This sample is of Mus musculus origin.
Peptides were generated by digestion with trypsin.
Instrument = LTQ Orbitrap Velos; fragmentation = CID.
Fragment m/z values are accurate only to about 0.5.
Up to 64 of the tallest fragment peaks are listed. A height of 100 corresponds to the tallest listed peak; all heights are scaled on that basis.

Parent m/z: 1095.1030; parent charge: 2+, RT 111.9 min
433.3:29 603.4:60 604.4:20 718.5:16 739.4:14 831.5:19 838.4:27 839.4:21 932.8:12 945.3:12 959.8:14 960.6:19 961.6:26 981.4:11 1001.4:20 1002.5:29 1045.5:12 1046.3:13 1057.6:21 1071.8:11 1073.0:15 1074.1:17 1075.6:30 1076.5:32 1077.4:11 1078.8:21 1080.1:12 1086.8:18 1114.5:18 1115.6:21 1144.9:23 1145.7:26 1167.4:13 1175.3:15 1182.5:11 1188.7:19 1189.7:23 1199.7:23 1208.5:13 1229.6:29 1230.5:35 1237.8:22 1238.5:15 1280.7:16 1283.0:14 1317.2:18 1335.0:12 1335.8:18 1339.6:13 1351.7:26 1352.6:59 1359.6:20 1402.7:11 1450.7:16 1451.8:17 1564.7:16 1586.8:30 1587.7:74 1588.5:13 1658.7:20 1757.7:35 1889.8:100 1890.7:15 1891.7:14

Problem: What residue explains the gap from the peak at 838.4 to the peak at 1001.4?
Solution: Observed 163.0, residue mass 163.1, matched to tyrosine (Y).

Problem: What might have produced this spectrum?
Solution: [TMT6plex]-APC[Nethylmaleimide]IVYIDEIDAVGK[TMT6plex]
Est. probability: 99%
Other possibilities: none found

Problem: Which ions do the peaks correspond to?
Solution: 433.3 y2, 603.4 y4, 604.4 y4 isotope, 718.5 y5, 739.4 b4, 831.5 y6, 838.4 b5, 960.6 y7, 1001.4 b6, 1075.6 y8, 1114.5 b7, 1188.7 y9, 1229.6 b8, 1351.7 y10, 1450.7 y11, 1451.8 y11 isotope, 1586.8 b11

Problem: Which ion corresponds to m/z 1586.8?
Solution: The ion b11 gives the peak at m/z 1586.8; it corresponds to the first 11 residues (APCIVYIDEID), charge 1+.

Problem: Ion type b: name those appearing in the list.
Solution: b4, b5, b6, b7, b8 and b11.